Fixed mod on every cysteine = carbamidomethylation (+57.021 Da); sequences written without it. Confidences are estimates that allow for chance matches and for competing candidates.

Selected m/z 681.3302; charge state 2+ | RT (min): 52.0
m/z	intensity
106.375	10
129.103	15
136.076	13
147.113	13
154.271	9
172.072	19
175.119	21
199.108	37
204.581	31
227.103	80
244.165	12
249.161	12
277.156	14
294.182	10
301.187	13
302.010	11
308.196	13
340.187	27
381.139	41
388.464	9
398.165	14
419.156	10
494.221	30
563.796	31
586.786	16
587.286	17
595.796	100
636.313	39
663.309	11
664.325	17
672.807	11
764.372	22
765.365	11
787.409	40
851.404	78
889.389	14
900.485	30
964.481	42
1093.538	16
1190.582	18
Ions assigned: b2 = 172.072, y1 = 175.119, int. PE-28 = 199.108, int. PE = 227.103, int. PEL = 340.187, b4-17 = 381.139, b4 = 398.165, b5-17 = 494.221, y10-64^2 = 563.796, y10-18^2 = 586.786, y10-17^2 = 587.286, y10^2 = 595.796, y5 = 636.313, y6 = 764.372, y7-64 = 787.409, y7 = 851.404, y8-64 = 900.485, y8 = 964.481, y9 = 1093.538, y10 = 1190.582
Peptide call: GNPELSQSNLM(+15.99)R
Assignment confidence: 99%
Close rivals: n/a
Calculated mass: 1360.6405 Da
Explained intensity: 74%
Protein match: Iron-sulfur cluster transfer protein NUBPL (NUBPL, Q8TB37)
Protein positions: 121-132
Species: Homo sapiens
Neutral mass: 1360.646 Da

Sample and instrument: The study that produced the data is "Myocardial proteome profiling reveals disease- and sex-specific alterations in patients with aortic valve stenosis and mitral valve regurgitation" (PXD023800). Sample source (organism): Homo sapiens. Left ventricular myocardial biopsies from patients with aortic valve stenosis, mitral valve regurgitation and healthy donor hearts were profiled by label-free proteomics to find disease- and sex-specific protein changes. Individual samples were measured on an Orbitrap Fusion, and a pooled reference peptide mix from all groups was measured on a Q Exactive HF-X. Sample conditions: run type: pooled QC; method: Q Exactive HF-X, label-free data-dependent acquisition, unfractionated. Proteins were subjected to digestion with trypsin. Fragmentation | HCD.